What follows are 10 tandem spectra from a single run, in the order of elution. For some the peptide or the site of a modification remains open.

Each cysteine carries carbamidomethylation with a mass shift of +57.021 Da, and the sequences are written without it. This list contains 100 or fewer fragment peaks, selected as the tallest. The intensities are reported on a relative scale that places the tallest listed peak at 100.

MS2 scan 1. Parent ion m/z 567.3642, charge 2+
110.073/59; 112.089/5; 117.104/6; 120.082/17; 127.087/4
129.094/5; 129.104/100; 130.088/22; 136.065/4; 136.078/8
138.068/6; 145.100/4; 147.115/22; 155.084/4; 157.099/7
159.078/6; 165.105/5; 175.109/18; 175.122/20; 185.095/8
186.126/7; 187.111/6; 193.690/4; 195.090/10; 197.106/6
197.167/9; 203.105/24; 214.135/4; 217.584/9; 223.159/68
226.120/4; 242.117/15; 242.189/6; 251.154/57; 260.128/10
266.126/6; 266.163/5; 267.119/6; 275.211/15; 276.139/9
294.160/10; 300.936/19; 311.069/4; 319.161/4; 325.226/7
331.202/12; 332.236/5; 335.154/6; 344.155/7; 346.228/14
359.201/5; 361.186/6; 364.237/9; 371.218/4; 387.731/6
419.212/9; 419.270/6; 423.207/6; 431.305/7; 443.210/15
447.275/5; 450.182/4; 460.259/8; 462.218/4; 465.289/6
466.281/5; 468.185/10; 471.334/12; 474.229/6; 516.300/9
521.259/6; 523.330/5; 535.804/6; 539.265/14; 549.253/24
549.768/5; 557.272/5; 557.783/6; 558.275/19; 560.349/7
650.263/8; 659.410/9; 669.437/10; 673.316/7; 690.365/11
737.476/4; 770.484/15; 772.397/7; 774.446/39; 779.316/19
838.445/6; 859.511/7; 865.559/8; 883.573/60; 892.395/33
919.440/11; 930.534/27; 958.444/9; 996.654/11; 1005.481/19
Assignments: {"y1": 147.115, "y2": 275.211, "y4": 471.334, "y6": 669.437, "y7": 770.484, "y8": 883.573, "y9": 996.654, "b2": 251.154, "b3": 364.237, "b4": 465.289, "b8": 859.511, "y1-H2O": 129.104, "y1-NH3": 130.088, "y8-H2O": 865.559, "b3-H2O": 346.228, "b4-H2O": 447.275, "a2": 223.159, "int PVK": 325.226, "int PTPVK": 523.330, "imm H": 110.073}
Ranking:
1. HILTPTPVKK, probability 99%
Likely interfering peptide: TTGVNVEVGKK/2 at m/z 566.33, with b2 203.105, b3 260.128, y3 332.236, y4 431.305, y5 560.349

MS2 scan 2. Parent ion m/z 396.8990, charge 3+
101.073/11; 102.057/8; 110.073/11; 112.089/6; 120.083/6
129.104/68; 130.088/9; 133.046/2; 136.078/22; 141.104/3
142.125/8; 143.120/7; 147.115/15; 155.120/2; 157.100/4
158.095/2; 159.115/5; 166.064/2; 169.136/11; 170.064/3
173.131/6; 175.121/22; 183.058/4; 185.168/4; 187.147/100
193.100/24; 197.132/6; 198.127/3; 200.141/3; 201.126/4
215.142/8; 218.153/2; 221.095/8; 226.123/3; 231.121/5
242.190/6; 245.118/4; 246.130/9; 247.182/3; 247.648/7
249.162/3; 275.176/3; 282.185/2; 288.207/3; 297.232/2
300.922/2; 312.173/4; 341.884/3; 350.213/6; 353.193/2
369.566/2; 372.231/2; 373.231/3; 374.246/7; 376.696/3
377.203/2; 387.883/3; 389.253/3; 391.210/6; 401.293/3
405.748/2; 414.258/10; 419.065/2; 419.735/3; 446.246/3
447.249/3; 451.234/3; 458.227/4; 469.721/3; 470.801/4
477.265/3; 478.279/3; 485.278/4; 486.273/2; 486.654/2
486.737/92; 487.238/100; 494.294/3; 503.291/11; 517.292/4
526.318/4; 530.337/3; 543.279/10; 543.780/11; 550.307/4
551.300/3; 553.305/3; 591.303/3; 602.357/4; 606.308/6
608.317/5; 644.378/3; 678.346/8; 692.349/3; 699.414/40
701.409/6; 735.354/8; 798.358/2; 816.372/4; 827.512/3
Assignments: {"y1": 147.115, "y3": 374.246, "y4": 503.291, "y5": 602.357, "y6": 699.414, "y6++": 350.213, "y7": 827.512, "y7++": 414.258, "y8++": 470.801, "y1-H2O": 129.104, "y1-NH3": 130.088, "y2-H2O": 242.190, "y4-H2O": 485.278, "y7-NH3++": 405.748, "imm E": 102.057}
Ranking:
1. M(+15.99)TIKPVENIK, probability 90%

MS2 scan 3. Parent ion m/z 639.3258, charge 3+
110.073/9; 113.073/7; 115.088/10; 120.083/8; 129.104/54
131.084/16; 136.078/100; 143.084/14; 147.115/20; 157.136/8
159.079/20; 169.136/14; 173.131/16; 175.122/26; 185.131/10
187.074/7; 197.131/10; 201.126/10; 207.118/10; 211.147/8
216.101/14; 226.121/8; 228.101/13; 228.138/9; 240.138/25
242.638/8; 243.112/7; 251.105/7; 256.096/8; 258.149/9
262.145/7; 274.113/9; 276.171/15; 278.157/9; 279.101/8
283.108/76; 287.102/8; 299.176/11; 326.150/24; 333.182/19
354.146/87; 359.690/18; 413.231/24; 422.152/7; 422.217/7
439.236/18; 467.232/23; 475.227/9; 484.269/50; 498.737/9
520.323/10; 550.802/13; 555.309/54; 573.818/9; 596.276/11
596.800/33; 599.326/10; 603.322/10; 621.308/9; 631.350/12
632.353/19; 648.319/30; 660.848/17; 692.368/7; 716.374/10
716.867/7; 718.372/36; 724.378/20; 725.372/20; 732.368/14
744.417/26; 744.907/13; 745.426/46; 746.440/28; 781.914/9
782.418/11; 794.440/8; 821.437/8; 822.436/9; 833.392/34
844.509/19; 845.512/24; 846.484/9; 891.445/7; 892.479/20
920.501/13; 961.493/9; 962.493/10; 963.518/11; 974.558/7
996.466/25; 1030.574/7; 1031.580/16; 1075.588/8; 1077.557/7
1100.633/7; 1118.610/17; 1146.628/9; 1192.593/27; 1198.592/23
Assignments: {"y1": 175.122, "y2": 276.171, "y3": 413.231, "y3++": 207.118, "y4": 484.269, "y4++": 242.638, "y5": 555.309, "y5++": 278.157, "y6": 718.372, "y6++": 359.690, "y8": 996.466, "y8++": 498.737, "y10": 1192.593, "y10++": 596.800, "y11++": 660.848, "y12++": 725.372, "y13++": 781.914, "b3": 283.108, "b4": 354.146, "b5": 467.232, "b6": 596.276, "b7": 724.378, "b9": 920.501, "b11": 1198.592, "a4": 326.150, "a5": 439.236, "int AA-CO": 115.088, "int AA": 143.084, "int AI-CO": 157.136, "int PV-CO": 169.136, "int AI": 185.131, "int PV": 197.131, "int EK-H2O": 240.138, "int GNA": 243.112, "int YD-CO": 251.105, "int EK": 258.149, "int YD": 279.101, "int NAI": 299.176, "int PVYD": 475.227, "imm H": 110.073, "imm Y": 136.078, "y13++ M+1": 782.418}
Ranking:
1. (-17.03)-QGNAIEKPVYDYAAHTR, probability 99%

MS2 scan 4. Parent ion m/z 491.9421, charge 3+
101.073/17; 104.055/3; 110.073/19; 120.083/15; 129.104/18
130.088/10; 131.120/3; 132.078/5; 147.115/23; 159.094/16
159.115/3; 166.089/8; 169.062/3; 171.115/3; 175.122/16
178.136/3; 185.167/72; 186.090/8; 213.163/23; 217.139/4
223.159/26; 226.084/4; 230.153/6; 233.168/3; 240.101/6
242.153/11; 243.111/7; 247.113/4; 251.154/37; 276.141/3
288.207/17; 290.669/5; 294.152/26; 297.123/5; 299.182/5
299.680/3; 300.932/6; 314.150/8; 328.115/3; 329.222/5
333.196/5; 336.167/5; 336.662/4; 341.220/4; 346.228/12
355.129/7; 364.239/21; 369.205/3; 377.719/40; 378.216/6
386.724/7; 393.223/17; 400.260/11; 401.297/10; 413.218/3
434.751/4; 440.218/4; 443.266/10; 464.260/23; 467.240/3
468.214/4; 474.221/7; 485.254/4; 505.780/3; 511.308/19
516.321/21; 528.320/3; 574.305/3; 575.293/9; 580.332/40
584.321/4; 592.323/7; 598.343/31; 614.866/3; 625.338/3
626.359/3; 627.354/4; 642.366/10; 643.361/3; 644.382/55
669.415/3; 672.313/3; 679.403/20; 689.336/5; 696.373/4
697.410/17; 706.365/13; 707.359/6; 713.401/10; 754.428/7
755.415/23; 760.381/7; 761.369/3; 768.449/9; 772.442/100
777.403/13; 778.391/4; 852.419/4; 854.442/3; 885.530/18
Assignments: {"y1": 147.115, "y2": 294.152, "y3": 393.223, "y4": 464.260, "y5": 592.323, "y6": 706.365, "y7": 777.403, "b2": 251.154, "b3": 364.239, "b4": 511.308, "b5": 598.343, "b6": 697.410, "b7": 768.449, "b9++": 505.780, "y1-H2O": 129.104, "y1-NH3": 130.088, "y2-CH4SO": 230.153, "y2-H2O": 276.141, "y3-CH4SO": 329.222, "y4-CH4SO": 400.260, "y5-CH4SO": 528.320, "y5-NH3": 575.293, "y6-CH4SO": 642.366, "y6-NH3": 689.336, "y7-CH4SO": 713.401, "y7-NH3": 760.381, "b3-H2O": 346.228, "b5-H2O": 580.332, "b5-H2O++": 290.669, "b6-H2O": 679.403, "a2": 223.159, "a6": 669.415, "int ANQ": 314.150, "int VANQ": 413.218, "imm Q": 101.073, "imm M": 104.055, "imm H": 110.073, "imm F": 120.083}
Ranking:
1. HIIFSVANQAVM(+15.99)K, probability 99%
Likely interfering peptide: VLQQDLLR/2 at m/z 492.80, with y1 175.122, b2 213.163, y2 288.207, y4 516.321, y5 644.382, y6 772.442, y7 885.530

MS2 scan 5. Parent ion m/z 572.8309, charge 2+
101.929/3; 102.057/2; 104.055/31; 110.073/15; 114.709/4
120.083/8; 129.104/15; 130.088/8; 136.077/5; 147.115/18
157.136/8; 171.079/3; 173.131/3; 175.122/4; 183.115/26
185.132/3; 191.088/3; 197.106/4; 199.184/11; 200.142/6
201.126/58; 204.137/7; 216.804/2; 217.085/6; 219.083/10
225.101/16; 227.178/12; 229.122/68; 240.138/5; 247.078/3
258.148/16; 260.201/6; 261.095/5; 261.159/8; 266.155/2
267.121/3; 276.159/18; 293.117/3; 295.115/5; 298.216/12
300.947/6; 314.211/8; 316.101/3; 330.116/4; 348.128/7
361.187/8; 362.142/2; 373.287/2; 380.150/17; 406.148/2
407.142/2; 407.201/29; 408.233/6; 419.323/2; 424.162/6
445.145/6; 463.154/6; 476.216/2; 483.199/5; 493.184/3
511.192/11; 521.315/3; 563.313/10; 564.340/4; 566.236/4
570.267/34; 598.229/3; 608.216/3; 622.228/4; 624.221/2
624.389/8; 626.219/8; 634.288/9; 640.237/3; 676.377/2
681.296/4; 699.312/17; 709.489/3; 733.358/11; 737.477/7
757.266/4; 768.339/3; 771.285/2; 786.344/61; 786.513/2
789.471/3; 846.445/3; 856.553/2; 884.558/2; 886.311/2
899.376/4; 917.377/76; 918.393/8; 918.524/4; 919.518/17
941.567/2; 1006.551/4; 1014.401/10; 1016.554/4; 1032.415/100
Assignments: {"y1": 147.115, "y2": 204.137, "y7": 634.288, "y8": 733.358, "y9": 846.445, "y11": 1016.554, "y1-H2O": 129.104, "y1-NH3": 130.088}
Ranking:
1. KIGLVGDNGSGK, probability 60%
Likely interfering peptide: IDMSEYMEK/2 at m/z 573.26, with b2 229.122, y2 276.159, y3 407.201, y4 570.267, y5 699.312, y6 786.344, y8 1032.415

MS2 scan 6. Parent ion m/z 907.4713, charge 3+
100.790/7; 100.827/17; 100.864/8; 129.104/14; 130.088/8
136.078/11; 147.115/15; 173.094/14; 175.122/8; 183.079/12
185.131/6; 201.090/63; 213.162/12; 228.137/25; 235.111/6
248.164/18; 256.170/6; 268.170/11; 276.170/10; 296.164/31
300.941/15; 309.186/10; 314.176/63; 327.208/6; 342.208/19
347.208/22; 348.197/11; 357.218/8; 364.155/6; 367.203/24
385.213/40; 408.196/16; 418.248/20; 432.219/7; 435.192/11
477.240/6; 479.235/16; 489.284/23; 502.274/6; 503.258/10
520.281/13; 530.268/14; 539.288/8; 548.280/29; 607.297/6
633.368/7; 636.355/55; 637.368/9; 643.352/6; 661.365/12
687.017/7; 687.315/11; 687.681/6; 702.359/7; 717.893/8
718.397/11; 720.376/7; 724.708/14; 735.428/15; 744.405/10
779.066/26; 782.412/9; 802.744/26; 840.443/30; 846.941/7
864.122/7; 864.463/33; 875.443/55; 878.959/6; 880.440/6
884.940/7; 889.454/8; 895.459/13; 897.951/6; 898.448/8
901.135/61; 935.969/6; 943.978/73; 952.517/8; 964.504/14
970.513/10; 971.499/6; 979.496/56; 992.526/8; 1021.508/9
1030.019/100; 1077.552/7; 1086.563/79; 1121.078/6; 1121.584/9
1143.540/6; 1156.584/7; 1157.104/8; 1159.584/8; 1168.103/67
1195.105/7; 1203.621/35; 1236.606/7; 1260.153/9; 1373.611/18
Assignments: no assignments
Ranking: unidentified

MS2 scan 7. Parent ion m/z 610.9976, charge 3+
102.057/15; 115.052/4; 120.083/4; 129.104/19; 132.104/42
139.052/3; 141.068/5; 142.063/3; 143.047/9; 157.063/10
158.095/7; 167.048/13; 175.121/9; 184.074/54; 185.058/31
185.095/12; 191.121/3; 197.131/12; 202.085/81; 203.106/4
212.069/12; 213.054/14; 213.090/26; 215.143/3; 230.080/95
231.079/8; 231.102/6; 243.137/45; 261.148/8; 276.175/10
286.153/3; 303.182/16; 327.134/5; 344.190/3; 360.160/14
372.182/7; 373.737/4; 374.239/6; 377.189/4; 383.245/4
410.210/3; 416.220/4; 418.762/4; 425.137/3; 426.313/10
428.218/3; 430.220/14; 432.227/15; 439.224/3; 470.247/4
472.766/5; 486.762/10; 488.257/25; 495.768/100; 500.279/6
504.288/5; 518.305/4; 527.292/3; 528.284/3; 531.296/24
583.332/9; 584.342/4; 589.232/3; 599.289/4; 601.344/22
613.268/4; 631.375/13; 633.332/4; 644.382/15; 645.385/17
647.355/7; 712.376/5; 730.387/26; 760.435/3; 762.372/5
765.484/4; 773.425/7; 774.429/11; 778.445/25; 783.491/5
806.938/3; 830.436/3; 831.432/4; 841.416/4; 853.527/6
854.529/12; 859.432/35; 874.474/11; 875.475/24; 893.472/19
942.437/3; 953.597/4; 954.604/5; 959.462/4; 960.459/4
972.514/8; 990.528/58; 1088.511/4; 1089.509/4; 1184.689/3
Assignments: {"y1": 175.121, "y2": 303.182, "y4": 531.296, "y5": 644.382, "y8": 972.514, "y8++": 486.762, "b2": 231.102, "b7": 859.432, "b7++": 430.220, "y1-NH3": 158.095, "y2-NH3": 286.153, "b2-H2O": 213.090, "a1": 102.057, "a2": 203.106}
Ranking:
1. ETMKQQIRDGLLDQR, probability 30%
Likely interfering peptide: NDPDFKLEEI/2 at m/z 610.30, with y1 132.104, b2 230.080, y2 261.148, b3 327.134, b5 589.232, y5 631.375, y6 778.445, y7 893.472, b8 959.462, y8 990.528, b9 1088.511

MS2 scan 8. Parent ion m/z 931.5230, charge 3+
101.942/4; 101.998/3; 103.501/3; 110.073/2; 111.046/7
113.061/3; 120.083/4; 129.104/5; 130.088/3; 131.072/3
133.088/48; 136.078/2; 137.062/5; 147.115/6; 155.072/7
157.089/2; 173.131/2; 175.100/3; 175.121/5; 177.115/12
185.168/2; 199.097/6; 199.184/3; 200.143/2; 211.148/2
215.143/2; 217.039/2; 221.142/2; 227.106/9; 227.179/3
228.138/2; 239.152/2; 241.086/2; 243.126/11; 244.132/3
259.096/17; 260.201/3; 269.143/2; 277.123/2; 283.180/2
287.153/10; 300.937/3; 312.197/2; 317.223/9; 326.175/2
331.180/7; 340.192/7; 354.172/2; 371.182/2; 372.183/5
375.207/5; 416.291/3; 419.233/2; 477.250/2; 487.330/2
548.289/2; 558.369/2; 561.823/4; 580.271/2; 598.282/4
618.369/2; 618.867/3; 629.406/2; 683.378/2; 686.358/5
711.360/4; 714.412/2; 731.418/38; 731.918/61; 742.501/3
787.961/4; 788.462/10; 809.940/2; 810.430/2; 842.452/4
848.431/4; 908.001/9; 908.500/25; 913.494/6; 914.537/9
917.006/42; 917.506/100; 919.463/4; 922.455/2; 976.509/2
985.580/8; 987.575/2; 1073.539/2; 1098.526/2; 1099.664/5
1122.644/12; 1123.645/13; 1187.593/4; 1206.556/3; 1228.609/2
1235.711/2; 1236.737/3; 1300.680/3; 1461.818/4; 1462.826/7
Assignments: no assignments
Ranking: no peptide assigned

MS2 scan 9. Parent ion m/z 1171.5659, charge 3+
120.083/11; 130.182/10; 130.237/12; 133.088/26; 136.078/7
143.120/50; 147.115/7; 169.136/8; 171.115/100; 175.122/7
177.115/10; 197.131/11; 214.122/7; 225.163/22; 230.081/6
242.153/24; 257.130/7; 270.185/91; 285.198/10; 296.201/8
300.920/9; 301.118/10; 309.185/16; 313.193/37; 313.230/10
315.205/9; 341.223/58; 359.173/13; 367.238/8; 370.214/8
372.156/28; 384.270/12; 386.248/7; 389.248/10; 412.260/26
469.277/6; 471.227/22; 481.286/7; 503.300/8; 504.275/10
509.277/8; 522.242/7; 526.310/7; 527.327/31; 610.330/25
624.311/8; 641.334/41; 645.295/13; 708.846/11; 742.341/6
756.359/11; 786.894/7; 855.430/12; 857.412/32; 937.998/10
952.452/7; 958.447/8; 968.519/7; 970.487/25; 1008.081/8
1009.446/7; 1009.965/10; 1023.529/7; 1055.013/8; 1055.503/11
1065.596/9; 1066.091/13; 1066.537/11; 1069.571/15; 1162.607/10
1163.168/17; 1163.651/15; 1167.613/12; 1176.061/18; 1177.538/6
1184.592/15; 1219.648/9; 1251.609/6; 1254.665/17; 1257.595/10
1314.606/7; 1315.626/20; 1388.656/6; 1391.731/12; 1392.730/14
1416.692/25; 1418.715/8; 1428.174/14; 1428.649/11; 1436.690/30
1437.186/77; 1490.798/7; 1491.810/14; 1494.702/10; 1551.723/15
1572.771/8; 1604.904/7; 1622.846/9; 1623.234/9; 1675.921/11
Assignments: {"y1": 147.115, "y3": 389.248, "y4": 504.275, "y6": 756.359, "y7": 857.412, "y8": 970.487, "y9": 1069.571, "y10": 1184.592, "y11": 1315.626, "y12": 1416.692, "y12++": 708.846, "y14": 1572.771, "y14++": 786.894, "y21++": 1176.061, "y22++": 1257.595, "y23++": 1314.606, "y25++": 1436.690, "b2": 171.115, "b3": 270.185, "b4": 341.223, "b5": 412.260, "b6": 526.310, "b7": 641.334, "y25-NH3++": 1428.174, "b6-NH3": 509.277, "b7-NH3": 624.311, "a2": 143.120, "a4": 313.230, "int VAA": 242.153, "int AAN": 257.130, "int AND": 301.118, "int PFN": 359.173, "int AAND": 372.156, "int PFNY": 522.242, "imm F": 120.083, "imm Y": 136.078, "y25++ M+1": 1437.186}
Ranking:
1. AVVAANDPFNYGYLDNSEGVTMDVITDHDIEK, probability 98%

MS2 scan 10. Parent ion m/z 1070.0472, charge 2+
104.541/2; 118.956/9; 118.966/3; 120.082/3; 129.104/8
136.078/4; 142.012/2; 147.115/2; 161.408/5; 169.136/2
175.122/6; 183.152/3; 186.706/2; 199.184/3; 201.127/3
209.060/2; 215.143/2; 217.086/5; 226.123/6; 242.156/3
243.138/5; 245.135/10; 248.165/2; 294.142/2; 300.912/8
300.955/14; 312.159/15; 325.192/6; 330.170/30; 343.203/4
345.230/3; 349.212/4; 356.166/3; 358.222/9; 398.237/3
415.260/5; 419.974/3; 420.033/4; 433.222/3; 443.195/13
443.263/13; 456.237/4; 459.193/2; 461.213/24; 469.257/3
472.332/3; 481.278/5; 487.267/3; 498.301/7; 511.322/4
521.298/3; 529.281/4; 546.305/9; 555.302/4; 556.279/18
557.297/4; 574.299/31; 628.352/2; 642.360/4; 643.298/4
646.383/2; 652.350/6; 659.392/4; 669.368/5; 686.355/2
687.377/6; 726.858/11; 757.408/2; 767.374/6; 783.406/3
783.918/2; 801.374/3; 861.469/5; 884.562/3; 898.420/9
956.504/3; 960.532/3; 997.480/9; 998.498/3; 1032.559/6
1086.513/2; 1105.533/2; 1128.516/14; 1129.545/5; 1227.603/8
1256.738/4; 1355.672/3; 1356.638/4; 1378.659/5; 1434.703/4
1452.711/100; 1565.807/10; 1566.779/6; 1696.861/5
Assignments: {"y1": 147.115, "y2": 248.165, "y3": 349.212, "y5": 521.298, "y6": 652.350, "y7": 767.374, "y8": 898.420, "y9": 997.480, "y10": 1128.516, "y11": 1227.603, "y13": 1452.711, "y13++": 726.858, "y14": 1565.807, "y14++": 783.406, "y15": 1696.861, "b2": 201.127, "b3": 330.170, "b4": 443.263, "b5": 574.299, "b6": 687.377, "y1-H2O": 129.104, "y13-H2O": 1434.703, "b3-H2O": 312.159, "b5-H2O": 556.279, "b6-H2O": 669.368, "b12-NH3": 1355.672, "a4": 415.260, "a5": 546.305, "a6": 659.392, "int EL-CO": 215.143, "int SE": 217.086, "int PQ": 226.123, "int EL": 243.138, "int LM": 245.135, "int PQV": 325.192, "int LML": 358.222, "int PQVM": 456.237, "int SELM": 461.213, "int ELML": 487.267, "int PQVMV": 555.302}
Ranking:
1. ISELMLPQVMVMDMTATTK, probability 99%

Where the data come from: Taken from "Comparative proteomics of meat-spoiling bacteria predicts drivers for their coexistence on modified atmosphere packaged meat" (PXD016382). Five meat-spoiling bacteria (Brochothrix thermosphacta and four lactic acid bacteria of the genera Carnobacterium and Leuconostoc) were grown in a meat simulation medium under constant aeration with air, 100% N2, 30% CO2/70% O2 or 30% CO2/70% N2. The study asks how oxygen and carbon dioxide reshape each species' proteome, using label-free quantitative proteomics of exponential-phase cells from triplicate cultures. The sample was digested using trypsin. The spectra come from Q Exactive HF-X, and fragmentation was by HCD.